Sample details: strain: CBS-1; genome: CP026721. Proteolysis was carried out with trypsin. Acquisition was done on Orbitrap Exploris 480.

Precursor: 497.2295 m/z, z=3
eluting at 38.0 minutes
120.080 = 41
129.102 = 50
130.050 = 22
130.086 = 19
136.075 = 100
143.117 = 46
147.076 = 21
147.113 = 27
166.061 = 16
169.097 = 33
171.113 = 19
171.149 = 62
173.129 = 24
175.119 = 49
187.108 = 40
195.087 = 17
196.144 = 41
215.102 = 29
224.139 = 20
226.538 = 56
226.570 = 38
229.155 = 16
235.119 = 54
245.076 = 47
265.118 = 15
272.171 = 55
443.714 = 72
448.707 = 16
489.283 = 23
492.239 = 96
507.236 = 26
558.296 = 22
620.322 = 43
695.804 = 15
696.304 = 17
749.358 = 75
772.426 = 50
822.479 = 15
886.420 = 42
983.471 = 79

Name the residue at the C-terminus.
Residue: arginine (R).

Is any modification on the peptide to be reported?
No reportable modification.

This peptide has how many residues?
Its length is 13 residues.

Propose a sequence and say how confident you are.
VDEYPHELSGGMR (confidence 99%)

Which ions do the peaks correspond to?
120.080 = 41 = ?
129.102 = 50 = ?
130.050 = 22 = ?
130.086 = 19 = ?
136.075 = 100 = immonium Y
143.117 = 46 = ?
147.076 = 21 = ?
147.113 = 27 = ?
166.061 = 16 = ?
169.097 = 33 = ?
171.113 = 19 = ?
171.149 = 62 = ?
173.129 = 24 = ?
175.119 = 49 = y1
187.108 = 40 = a2
195.087 = 17 = ?
196.144 = 41 = ?
215.102 = 29 = b2
224.139 = 20 = ?
226.538 = 56 = ?
226.570 = 38 = ?
229.155 = 16 = ?
235.119 = 54 = int. PH
245.076 = 47 = int. DE
265.118 = 15 = ?
272.171 = 55 = ?
443.714 = 72 = y8 2+
448.707 = 16 = ?
489.283 = 23 = ?
492.239 = 96 = y9 2+
507.236 = 26 = y5
558.296 = 22 = ?
620.322 = 43 = y6
695.804 = 15 = y12 2+
696.304 = 17 = y12 2+ iso1
749.358 = 75 = y7
772.426 = 50 = ?
822.479 = 15 = ?
886.420 = 42 = y8
983.471 = 79 = y9

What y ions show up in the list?
y1, y5, y6, y7, y8, y9 and y12.

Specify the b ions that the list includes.
b2.